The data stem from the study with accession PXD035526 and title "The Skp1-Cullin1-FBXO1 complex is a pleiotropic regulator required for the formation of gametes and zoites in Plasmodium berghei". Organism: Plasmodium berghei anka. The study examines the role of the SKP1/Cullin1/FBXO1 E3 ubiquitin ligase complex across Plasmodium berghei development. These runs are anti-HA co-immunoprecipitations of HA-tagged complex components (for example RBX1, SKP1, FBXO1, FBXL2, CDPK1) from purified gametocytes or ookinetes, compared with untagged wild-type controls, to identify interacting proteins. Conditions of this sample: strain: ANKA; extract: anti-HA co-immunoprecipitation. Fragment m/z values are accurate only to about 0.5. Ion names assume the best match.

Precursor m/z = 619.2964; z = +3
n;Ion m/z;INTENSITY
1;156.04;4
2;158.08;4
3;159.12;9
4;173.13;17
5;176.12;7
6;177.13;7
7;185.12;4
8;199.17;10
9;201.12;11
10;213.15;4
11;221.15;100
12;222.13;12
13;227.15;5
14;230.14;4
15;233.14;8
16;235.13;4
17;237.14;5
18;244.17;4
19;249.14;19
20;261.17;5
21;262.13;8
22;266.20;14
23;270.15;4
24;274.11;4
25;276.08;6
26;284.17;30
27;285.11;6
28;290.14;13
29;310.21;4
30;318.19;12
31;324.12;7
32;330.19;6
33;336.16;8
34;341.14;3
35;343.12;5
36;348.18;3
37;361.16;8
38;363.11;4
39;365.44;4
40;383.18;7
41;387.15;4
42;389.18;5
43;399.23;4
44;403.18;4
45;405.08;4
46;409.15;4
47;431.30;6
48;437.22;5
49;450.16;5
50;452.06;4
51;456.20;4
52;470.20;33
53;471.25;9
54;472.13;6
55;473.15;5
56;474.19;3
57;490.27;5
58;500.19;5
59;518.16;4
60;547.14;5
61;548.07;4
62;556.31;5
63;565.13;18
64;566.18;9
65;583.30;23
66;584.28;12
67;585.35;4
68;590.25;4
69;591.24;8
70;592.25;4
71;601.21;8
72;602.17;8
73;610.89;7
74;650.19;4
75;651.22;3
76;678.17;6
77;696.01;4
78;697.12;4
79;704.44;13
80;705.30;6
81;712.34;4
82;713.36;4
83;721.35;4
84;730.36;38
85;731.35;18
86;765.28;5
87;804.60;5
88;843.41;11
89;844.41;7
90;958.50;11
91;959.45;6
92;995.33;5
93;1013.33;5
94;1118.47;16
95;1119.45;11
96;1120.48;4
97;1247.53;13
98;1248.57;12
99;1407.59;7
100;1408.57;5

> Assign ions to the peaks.
- y2, 284.17
- y3, 383.18
- y4, 470.20
- y5, 583.30
- y6, 730.36
- y7, 843.41
- y8, 958.50
- y9, 1118.47
- y10, 1247.53
- y11, 1407.59
- y11 2+, 704.44
- b2, 249.14
- b3, 336.16
- b8, 1013.33
- y2-H2O, 266.20
- y6-H2O, 712.34
- b5-H2O, 591.24
- b8-H2O, 995.33
- a2, 221.15
- y4 iso1, 471.25
- y5 iso1, 584.28
- b5-H2O iso1, 592.25
- y6 iso1, 731.35
- y7 iso1, 844.41
- y8 iso1, 959.45
- y9 iso1, 1119.45
- y10 iso1, 1248.57
- y11 iso1, 1408.57

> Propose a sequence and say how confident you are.
TFSLC[+57.0215]EC[+57.0215]DIFISVHK (confidence 99%)

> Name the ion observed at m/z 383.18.
m/z 383.18 = y3; the last 3 residues (VHK), charge 1+.

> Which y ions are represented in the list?
y2, y3, y4, y5, y6, y7, y8, y9, y10 and y11.

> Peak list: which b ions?
b2, b3 and b8.